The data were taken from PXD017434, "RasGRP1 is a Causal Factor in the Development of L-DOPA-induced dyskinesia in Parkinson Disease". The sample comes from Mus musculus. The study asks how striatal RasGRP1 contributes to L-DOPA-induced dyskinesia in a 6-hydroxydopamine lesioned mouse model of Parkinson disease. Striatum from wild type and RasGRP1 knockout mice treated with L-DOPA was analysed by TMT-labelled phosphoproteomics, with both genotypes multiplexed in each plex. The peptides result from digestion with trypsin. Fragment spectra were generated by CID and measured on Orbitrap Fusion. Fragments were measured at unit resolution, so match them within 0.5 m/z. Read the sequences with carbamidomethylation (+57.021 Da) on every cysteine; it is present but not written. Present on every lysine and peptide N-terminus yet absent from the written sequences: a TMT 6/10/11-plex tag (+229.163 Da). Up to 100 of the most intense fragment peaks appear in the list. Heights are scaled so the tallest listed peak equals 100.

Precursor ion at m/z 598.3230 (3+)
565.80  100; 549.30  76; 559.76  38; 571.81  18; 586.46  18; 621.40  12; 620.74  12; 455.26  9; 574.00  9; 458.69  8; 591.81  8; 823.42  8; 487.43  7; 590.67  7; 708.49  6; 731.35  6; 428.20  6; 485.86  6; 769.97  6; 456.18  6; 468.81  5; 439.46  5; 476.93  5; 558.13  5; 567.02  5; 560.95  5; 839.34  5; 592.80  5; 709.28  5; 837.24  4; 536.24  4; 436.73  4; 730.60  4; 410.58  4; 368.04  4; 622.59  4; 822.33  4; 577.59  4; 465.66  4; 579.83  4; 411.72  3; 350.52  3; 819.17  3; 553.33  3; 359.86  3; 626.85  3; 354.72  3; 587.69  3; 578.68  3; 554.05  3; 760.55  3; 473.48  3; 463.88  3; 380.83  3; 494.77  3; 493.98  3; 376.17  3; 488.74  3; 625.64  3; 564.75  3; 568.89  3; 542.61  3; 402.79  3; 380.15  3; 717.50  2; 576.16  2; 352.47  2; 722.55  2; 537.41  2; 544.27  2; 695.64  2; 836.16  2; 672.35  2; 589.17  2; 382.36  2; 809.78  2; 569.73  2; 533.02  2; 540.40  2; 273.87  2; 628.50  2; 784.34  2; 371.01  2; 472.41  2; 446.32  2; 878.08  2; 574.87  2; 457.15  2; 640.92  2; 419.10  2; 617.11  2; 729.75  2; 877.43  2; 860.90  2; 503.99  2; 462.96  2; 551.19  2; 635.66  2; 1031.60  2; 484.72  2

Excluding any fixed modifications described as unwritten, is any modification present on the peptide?
Yes; phosphorylation on S2.

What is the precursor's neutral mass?
From (m/z − 1.00728) × 3 we get 1791.947 Da.

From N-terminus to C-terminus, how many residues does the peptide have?
Number of residues: 12.

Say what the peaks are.
458.69 (y(6)²⁺) | 553.33 (b(2)) | 455.26 (b(2)-H3PO4) | 565.80 (prec-H3PO4³⁺)

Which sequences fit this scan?
RS(+79.97)PLGGPPSVCK - 0.85 / RSPLGGPPS(+79.97)VCK - 0.15

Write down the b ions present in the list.
b2.

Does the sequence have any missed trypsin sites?
1 missed: after R1.

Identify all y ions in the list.
y6.